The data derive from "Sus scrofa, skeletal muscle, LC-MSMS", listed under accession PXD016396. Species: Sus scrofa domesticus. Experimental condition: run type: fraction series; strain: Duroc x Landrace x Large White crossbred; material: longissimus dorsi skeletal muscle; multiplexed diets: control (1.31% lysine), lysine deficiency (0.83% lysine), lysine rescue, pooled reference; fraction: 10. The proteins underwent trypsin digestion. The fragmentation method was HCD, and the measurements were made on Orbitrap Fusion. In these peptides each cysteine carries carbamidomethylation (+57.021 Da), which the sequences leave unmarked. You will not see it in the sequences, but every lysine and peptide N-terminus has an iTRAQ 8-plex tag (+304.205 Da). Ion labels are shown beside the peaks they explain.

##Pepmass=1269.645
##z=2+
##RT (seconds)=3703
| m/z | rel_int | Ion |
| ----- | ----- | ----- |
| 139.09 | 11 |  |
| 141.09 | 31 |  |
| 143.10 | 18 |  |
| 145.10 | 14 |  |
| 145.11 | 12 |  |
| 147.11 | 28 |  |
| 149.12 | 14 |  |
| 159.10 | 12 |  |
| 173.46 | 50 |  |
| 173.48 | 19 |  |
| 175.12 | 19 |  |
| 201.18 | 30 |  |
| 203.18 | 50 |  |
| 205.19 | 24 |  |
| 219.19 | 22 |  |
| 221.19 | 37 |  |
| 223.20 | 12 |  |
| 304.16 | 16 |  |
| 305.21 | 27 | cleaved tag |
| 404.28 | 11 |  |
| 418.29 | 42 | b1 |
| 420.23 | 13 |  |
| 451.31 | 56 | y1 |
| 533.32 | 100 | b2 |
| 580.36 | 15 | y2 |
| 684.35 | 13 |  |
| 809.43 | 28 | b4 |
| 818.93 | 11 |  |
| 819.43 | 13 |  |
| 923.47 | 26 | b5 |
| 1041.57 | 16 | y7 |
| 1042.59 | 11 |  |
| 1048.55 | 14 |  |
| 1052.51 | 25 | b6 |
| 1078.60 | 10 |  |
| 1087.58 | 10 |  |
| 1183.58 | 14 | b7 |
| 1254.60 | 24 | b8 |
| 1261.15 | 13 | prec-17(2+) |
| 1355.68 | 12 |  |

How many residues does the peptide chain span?
18 amino acid residues.

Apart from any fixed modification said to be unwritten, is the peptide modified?
No modification to report.

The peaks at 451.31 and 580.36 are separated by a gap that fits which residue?
A difference of 129.05 is observed; it matches glutamate (E), residue mass 129.04.

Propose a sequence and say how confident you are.
LDFENEMATAASSSSLEK
How sure: high

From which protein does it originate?
Actin, alpha skeletal muscle (ACTA1, P68137), residues 223 to 240 (not unique: other genes encoding it, 16).

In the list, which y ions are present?
y1, y2 and y7.

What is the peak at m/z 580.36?
The ion at m/z 580.36 is y2, corresponding to the last 2 residues (EK), charge 1+.

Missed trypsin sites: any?
No site was missed.